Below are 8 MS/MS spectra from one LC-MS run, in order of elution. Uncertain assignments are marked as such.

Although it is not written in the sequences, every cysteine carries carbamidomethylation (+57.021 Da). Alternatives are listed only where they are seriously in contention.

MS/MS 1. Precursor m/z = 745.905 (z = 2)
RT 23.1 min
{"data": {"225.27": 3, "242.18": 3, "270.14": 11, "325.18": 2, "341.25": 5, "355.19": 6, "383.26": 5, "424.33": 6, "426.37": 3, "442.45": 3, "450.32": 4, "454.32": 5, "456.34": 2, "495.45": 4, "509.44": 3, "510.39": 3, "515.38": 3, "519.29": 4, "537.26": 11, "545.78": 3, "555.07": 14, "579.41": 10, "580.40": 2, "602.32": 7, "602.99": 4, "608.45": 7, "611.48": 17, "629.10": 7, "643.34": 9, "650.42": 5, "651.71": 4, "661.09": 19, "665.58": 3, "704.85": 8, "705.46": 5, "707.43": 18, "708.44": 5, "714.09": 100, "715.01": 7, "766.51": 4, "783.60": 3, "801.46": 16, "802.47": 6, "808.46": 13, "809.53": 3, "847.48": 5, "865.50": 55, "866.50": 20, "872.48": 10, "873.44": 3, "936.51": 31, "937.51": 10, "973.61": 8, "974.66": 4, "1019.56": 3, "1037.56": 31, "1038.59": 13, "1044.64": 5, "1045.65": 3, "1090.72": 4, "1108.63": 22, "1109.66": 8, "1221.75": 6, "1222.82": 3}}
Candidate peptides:
#1 AVVIATAGTGAEM[+15.9949]KR (prob. 0.99)
Monoisotopic mass: 1489.7923 Da
Peptide ends: one end was not made by the enzyme
Stretches of unproven order: A1-V2, M13-R15
Ions assigned:
450.32 → y3
579.41 → y4
650.42 → y5
707.43 → y6
808.46 → y7
865.50 → y8
936.51 → y9
1037.56 → y10
519.29 → y10^2+
1108.63 → y11
555.07 → y11^2+
1221.75 → y12
611.48 → y12^2+
661.09 → y13^2+
270.14 → b3
383.26 → b4
454.32 → b5
847.48 → y8-H2O
1019.56 → y10-H2O
537.26 → b6-H2O
608.45 → b7-H2O
665.58 → b8-H2O
766.51 → b9-H2O
242.18 → a3
426.37 → a5
580.40 → y4 isotope
708.44 → y6 isotope
809.53 → y7 isotope
866.50 → y8 isotope
937.51 → y9 isotope
1038.59 → y10 isotope
1109.66 → y11 isotope
1222.82 → y12 isotope

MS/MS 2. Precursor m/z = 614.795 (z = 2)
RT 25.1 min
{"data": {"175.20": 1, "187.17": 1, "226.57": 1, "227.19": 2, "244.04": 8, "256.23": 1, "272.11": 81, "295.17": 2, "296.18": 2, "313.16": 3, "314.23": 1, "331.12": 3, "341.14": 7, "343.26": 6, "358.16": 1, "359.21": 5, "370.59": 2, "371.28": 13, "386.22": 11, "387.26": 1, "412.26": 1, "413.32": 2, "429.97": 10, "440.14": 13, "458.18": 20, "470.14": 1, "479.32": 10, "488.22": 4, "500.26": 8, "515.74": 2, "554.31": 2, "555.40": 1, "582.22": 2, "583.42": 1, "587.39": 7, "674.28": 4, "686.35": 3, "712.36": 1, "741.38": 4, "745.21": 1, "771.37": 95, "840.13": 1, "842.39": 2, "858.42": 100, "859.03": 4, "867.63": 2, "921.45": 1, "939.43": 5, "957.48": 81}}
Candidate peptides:
#1 N[+0.9840]GVVSPGETDPR (prob. 0.98)
Monoisotopic mass: 1227.5731 Da
Stretches of unproven order: N1-V3, G7-E8, D10-R12
Ions assigned:
488.22 → y4
674.28 → y6
771.37 → y7
386.22 → y7^2+
858.42 → y8
429.97 → y8^2+
957.48 → y9
479.32 → y9^2+
371.28 → b4
458.18 → b5
741.38 → b8
842.39 → b9
440.14 → b5-H2O
244.04 → a3
343.26 → a4
272.11 → b3 or y2

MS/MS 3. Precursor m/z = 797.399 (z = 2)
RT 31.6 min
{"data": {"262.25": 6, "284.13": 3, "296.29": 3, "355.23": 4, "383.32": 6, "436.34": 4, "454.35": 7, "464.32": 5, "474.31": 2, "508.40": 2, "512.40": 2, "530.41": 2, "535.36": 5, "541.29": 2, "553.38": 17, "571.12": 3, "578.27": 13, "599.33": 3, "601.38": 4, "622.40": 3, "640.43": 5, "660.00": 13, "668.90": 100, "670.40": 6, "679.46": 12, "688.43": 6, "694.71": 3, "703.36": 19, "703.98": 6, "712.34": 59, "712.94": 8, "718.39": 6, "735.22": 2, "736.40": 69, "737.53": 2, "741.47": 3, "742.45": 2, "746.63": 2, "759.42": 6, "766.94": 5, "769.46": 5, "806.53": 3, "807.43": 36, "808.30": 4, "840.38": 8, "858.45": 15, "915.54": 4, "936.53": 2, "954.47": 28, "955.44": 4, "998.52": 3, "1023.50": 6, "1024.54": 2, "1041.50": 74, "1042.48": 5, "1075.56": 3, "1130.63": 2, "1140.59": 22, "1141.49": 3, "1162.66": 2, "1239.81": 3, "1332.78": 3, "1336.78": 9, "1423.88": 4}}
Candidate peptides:
#1 AVSPVVSFAGTNSN[+0.9840]SR (prob. 0.95)
Monoisotopic mass: 1592.7794 Da
Stretches of unproven order: A1-V2, S13-N14, S15-R16
Ions assigned:
262.25 → y2
464.32 → y4
578.27 → y5
679.46 → y6
736.40 → y7
807.43 → y8
954.47 → y9
1041.50 → y10
1140.59 → y11
1336.78 → y13
668.90 → y13^2+
1423.88 → y14
712.34 → y14^2+
355.23 → b4
454.35 → b5
553.38 → b6
640.43 → b7
858.45 → b9
915.54 → b10
1130.63 → b12
1332.78 → b14
718.39 → y7-H2O
936.53 → y9-H2O
1023.50 → y10-H2O
660.00 → y13-H2O^2+
703.36 → y14-H2O^2+
436.34 → b5-H2O
535.36 → b6-H2O
622.40 → b7-H2O
769.46 → b8-H2O
998.52 → b11-H2O
737.53 → y7 isotope
808.30 → y8 isotope
955.44 → y9 isotope
1042.48 → y10 isotope
1141.49 → y11 isotope

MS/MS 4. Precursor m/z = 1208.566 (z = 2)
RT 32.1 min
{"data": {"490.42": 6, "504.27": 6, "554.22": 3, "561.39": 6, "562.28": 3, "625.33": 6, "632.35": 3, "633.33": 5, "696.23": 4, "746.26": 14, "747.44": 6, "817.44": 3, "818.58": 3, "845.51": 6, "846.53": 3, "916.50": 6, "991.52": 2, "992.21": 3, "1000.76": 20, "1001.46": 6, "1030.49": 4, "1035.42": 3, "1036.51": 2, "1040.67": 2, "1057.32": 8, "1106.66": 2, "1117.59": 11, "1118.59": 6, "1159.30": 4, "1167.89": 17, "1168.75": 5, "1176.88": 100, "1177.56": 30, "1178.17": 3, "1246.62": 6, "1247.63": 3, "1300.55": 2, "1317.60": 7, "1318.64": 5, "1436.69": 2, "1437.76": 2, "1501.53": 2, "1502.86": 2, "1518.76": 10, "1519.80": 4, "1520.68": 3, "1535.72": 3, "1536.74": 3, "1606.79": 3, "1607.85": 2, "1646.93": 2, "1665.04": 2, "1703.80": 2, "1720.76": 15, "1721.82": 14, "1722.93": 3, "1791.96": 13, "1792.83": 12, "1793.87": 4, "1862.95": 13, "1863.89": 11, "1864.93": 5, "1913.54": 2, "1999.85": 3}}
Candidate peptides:
#1 GM[+15.9949]VLHAAGQW[+31.9898]AESNAVLEEAER (prob. 0.90)
Monoisotopic mass: 2415.1125 Da
Stretches of unproven order: G1-M2, V3-L4, G8-Q9, E19-R22
Ions assigned:
504.27 → y4
633.33 → y5
746.26 → y6
845.51 → y7
916.50 → y8
1030.49 → y9
1117.59 → y10
1246.62 → y11
1317.60 → y12
1535.72 → y13
1720.76 → y15
1791.96 → y16
1862.95 → y17
1999.85 → y18
1000.76 → y18^2+
1106.66 → y20^2+
554.22 → b5
625.33 → b6
1300.55 → y12-NH3
1518.76 → y13-NH3
1703.80 → y15-NH3
991.52 → y18-H2O^2+
747.44 → y6 isotope
846.53 → y7 isotope
1118.59 → y10 isotope
1247.63 → y11 isotope
1318.64 → y12 isotope
1519.80 → y13-NH3 isotope
1536.74 → y13 isotope
1721.82 → y15 isotope
1792.83 → y16 isotope
1863.89 → y17 isotope

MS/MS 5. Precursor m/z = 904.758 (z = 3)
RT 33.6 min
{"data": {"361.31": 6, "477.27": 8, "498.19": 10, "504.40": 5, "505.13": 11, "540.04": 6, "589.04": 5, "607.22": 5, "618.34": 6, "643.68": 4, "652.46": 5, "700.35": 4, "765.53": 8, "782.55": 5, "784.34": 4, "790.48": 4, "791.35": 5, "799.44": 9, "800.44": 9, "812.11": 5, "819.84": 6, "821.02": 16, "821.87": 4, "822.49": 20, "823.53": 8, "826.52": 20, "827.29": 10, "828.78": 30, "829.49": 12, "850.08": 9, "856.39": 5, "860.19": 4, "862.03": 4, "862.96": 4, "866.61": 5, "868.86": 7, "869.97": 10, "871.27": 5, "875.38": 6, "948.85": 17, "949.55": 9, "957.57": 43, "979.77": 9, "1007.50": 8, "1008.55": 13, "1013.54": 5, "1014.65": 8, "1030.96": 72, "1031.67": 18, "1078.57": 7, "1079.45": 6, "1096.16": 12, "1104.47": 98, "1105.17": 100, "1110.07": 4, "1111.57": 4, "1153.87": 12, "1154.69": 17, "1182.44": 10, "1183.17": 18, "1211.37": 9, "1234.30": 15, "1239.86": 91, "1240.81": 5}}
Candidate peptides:
#1 AYGGGVFFQEGSNYGVAGQ[+0.9840]GPAVHDAR (prob. 0.70)
#2 AYGGGVFFQEGSN[+0.9840]YGVAGQGPAVHDAR (prob. 0.20)
Positional isomers that this scan does not fully resolve.
Ions assigned (first sequence):
361.31 → y3
498.19 → y4
765.53 → y7
822.49 → y8
1008.55 → y10
618.34 → y13^2+
800.44 → y16^2+
828.78 → y17^2+
957.57 → y19^2+
1030.96 → y20^2+
1104.47 → y21^2+
1153.87 → y22^2+
1211.37 → y24^2+
1239.86 → y25^2+
652.46 → b7
799.44 → b8
1234.30 → b25^2+
505.13 → b6 or y15^3+
1182.44 → b12-H2O or y23^2+
823.53 → y8 isotope

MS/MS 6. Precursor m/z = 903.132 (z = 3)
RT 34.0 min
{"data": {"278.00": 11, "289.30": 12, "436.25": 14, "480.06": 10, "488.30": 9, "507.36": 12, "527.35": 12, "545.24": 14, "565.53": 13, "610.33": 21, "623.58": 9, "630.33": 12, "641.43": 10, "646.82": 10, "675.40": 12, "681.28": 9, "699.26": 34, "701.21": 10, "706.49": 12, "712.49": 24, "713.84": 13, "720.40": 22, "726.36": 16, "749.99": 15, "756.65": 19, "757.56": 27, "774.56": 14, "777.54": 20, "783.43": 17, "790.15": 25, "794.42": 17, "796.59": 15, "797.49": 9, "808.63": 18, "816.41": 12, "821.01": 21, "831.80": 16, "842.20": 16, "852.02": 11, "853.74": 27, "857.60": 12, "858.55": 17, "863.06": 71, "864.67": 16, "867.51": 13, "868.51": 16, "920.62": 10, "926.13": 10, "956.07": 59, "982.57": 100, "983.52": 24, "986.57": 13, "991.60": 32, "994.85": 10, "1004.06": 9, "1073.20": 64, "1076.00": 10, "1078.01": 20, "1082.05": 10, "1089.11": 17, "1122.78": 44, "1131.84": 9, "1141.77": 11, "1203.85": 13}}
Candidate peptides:
#1 IVNHVYAWGSGGTVHFPQPDGTLVR (prob. 0.90)
Monoisotopic mass: 2706.3667 Da
Stretches of unproven order: I1-H4, G9-H15, P17-Q18, P19-D20, T22-R25
Ions assigned:
488.30 → y4
545.24 → y5
757.56 → y7
982.57 → y9
565.53 → y10^2+
863.06 → y17^2+
956.07 → y18^2+
991.60 → y19^2+
1073.20 → y20^2+
1122.78 → y21^2+
726.36 → b6
790.15 → b15^2+
1082.05 → b20^2+
867.51 → y8-H2O
868.51 → y8-NH3
527.35 → y5-H2O or b15^3+

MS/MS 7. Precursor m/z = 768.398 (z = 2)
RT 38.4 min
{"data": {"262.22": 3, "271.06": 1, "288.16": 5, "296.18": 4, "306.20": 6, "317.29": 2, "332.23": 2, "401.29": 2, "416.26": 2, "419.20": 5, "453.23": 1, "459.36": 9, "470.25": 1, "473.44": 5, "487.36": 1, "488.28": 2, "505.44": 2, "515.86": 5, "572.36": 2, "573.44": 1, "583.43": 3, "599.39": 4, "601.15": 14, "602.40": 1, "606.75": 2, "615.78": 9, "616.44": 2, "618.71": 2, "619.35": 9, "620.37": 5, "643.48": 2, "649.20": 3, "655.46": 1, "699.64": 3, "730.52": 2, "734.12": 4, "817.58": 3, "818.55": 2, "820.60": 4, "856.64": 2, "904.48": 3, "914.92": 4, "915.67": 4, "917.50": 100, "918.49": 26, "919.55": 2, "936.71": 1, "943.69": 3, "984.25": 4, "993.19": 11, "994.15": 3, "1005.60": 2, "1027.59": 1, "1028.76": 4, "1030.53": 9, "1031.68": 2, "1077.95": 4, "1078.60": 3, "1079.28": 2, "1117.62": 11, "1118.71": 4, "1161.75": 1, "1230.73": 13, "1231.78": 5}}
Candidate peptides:
#1 SW[+31.9898]LSLPAEFQVAR (prob. 0.90)
Monoisotopic mass: 1534.7780 Da
Stretches of unproven order: S1-W2, A7-E8, Q10-R13
Ions assigned:
473.44 → y4
620.37 → y5
820.60 → y7
917.50 → y8
459.36 → y8^2+
1030.53 → y9
515.86 → y9^2+
1117.62 → y10
1230.73 → y11
615.78 → y11^2+
306.20 → b2
419.20 → b3
619.35 → b5
288.16 → b2-H2O
488.28 → b4-H2O
918.49 → y8 isotope
1031.68 → y9 isotope
1118.71 → y10 isotope
1231.78 → y11 isotope

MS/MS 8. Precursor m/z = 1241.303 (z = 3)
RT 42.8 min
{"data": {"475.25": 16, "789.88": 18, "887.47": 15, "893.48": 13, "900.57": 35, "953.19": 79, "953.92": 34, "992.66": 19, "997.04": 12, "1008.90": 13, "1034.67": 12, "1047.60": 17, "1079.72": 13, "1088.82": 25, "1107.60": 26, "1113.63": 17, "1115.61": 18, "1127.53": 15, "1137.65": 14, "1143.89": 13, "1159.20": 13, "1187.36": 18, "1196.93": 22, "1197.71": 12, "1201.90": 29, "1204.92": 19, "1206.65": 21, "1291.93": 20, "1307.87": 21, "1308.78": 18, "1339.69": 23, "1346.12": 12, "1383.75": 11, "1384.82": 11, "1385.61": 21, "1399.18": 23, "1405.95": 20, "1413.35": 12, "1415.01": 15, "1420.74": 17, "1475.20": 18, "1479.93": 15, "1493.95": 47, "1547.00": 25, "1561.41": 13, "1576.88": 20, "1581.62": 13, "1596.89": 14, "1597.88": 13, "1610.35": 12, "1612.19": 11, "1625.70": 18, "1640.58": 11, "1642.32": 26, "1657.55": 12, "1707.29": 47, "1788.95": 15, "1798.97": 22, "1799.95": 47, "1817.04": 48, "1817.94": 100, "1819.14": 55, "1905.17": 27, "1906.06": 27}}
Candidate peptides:
#1 N[+0.9840]GDGVVGAQVSFLTEAGTIGPSAVSVTDVVGNAEVLYK (prob. 0.45)
#2 NGDGVVGAQVSFLTEAGTIGPSAVSVTDVVGNAEVLYK picked at isotope +1 (prob. 0.10)
#3 NGDGVVGAQ[+0.9840]VSFLTEAGTIGPSAVSVTDVVGNAEVLYK (prob. 0.05)
The 1 Da shift has two readings: isotope or deamidation.
Ions assigned (first sequence):
893.48 → y8
992.66 → y9
1206.65 → y11
1307.87 → y12
1493.95 → y14
1905.17 → y19
953.19 → y19^2+
1088.82 → y22^2+
1547.00 → b16
1817.94 → b19
1707.29 → b36^2+
1581.62 → y32-H2O^2+
1799.95 → b19-H2O
900.57 → b19-H2O^2+
1308.78 → y12 isotope
1819.14 → b19 isotope
1906.06 → y19 isotope

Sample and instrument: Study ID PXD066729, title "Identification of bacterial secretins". Protease for the digest: trypsin. The spectra come from LTQ Orbitrap Elite, and fragmentation was by CID. Fragments were measured at unit resolution, so match them within 0.5 m/z.